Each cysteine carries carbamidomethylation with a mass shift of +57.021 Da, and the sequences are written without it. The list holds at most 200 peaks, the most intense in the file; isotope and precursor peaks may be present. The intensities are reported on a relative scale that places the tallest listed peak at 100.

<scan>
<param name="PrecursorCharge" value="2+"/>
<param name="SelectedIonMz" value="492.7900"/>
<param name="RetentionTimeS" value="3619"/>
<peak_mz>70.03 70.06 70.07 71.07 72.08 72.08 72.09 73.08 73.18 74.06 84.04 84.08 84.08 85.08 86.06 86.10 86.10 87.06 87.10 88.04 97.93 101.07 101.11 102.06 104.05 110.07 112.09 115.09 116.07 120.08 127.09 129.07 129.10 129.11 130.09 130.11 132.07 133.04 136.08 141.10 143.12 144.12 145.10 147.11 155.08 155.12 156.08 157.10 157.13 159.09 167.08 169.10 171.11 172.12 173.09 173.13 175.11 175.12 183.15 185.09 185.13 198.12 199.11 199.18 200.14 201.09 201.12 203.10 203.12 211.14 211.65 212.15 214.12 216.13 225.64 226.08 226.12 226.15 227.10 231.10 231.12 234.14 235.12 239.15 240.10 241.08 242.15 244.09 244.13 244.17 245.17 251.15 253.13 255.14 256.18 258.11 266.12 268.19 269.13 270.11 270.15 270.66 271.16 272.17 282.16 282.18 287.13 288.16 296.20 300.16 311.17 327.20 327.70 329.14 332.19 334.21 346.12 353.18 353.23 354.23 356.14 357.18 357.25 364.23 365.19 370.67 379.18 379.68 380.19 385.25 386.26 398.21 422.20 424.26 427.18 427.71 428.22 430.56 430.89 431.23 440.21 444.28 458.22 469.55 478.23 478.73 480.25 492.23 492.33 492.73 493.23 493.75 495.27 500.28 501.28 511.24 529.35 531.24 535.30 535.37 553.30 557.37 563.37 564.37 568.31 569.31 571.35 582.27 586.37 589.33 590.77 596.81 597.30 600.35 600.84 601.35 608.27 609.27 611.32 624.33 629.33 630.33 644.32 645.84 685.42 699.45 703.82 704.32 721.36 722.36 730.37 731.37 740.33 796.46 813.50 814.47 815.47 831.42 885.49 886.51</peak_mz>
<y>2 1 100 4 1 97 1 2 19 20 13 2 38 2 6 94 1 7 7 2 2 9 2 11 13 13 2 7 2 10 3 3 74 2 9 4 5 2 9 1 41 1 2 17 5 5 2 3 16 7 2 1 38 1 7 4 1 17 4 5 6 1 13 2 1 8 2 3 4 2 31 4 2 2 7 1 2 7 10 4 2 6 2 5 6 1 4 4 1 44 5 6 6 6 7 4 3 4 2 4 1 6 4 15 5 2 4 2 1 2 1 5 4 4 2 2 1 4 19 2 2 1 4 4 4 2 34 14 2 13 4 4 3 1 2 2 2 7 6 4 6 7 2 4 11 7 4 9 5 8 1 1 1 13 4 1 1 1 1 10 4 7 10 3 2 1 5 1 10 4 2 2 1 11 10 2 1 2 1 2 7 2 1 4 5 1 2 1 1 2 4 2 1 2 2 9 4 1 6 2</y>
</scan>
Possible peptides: {"VAEQLSIPK": "99%"}
Mods: none | Precursor mass error: +0.3 ppm | Matched intensity: 47% | Cleavages seen: 8 of 8 | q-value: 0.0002 | Observed mass: 983.565 Da | Order not shown by the fragments: none
Peaks accounted for:
70.07	imm(P)
72.08	imm(V)
86.10	imm(L/I)
129.10	y1-H2O
244.17	y2
143.12	a2
84.08	imm(K-NH3)
171.11	b2
147.11	y1
84.04	imm(E-H2O)
102.06	imm(E)
130.09	y1-NH3
814.47	y7
101.07	imm(Q)
444.28	y4
87.10	imm(L/I) iso1
226.15	y2-H2O
557.37	y5
885.49	y8
685.42	y6
245.17	y2 iso1
357.25	y3
130.11	y1-H2O iso1
71.07	imm(P) iso1
815.47	y7 iso1
329.14	internal AEQ
796.46	y7-H2O
886.51	y8 iso1
300.16	b3
101.11	imm(K)
73.08	imm(V) iso1
458.22	internal EQLS
334.21	y6-H2O++
85.08	imm(K-NH3) iso1
172.12	b2 iso1
144.12	a2 iso1

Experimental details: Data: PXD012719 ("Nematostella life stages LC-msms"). The sample is from Nematostella vectensis. Cleavage enzyme: trypsin. These are HCD spectra acquired on Q Exactive.